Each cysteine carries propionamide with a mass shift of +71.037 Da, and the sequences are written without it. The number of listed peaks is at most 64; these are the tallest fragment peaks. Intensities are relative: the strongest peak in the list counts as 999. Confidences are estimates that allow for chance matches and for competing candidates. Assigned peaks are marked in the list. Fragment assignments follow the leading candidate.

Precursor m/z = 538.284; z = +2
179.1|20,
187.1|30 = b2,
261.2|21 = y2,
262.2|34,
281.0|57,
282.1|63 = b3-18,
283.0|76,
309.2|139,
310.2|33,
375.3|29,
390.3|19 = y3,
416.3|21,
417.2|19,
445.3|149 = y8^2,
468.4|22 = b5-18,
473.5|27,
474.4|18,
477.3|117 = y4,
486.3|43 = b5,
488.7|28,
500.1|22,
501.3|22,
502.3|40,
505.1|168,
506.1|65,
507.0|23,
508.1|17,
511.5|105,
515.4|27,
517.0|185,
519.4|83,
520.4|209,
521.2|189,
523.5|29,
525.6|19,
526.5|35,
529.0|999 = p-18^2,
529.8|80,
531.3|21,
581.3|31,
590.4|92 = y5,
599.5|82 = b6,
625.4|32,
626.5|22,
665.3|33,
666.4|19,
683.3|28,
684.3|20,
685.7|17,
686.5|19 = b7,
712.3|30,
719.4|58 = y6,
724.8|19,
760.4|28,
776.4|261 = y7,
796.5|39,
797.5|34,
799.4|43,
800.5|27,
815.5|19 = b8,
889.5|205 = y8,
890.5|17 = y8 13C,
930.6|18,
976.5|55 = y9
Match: VSLGEISENK
How sure: near certain
Elemental formula: C45H78N12O18; Intensity explained: 50%; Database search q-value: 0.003

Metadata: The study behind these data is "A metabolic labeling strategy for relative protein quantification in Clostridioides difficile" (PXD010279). organism=Clostridioides difficile 630. The study establishes 15N metabolic labeling for relative protein quantification in Clostridioides difficile 630Δerm. Cytosolic proteomes of cells grown in complex medium (BHI) and two minimal media (CDMM, CDCM), harvested in late exponential and early stationary phase in biological triplicates, were spiked with a 15N-labelled heavy standard and compared with label-free quantification (NSAF, LFQ). Sample conditions: strain: 630Δerm; material: cells; extract: cytosolic protein fraction; medium: brain heart infusion (BHI) complex medium; time: late exponential phase; internal standard: 15N-labelled cells grown on 15N-CDCM. enzyme=trypsin. Fragmentation by CID; spectra measured on LTQ Orbitrap Velos. Fragment tolerance: 0.5 m/z.